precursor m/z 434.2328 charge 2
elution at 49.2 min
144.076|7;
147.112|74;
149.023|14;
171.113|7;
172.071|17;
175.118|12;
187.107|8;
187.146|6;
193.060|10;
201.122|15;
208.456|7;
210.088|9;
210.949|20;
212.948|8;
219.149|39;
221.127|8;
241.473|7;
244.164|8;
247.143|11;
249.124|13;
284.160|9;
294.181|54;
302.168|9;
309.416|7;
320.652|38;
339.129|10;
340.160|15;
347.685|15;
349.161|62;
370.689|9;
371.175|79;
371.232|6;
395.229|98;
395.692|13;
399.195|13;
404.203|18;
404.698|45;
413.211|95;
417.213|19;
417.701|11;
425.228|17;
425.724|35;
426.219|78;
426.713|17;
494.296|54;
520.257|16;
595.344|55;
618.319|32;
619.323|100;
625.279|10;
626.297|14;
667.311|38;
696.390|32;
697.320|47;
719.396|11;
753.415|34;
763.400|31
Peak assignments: 147.112: y1+; 294.181: y2+; 395.229: y3+; 494.296: y4+; 595.344: y5+; 696.390: y6+; 753.415: y7+; 172.071: b2+; 144.076: a2+; 425.228: p-H2O++
Possible sequences:
- NGTTVTFK (confidence 99%)
Elemental formula: C38H62N10O13 | Precursor error: +1.5 ppm | Cleavages seen: 7 of 7 | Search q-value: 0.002 | Organism: Bdellovibrio bacteriovorus | Cleavage: one end was not made by the enzyme | Stretches of unproven order: none

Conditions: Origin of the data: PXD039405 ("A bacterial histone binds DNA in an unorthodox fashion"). Sample details: organism: Bdellovibrio bacteriovorus; material: cells; extract: whole cell extract; method: Q Exactive, HCD, 120 min gradient. Peptides were produced with trypsin as the protease. Ions fragmented via HCD.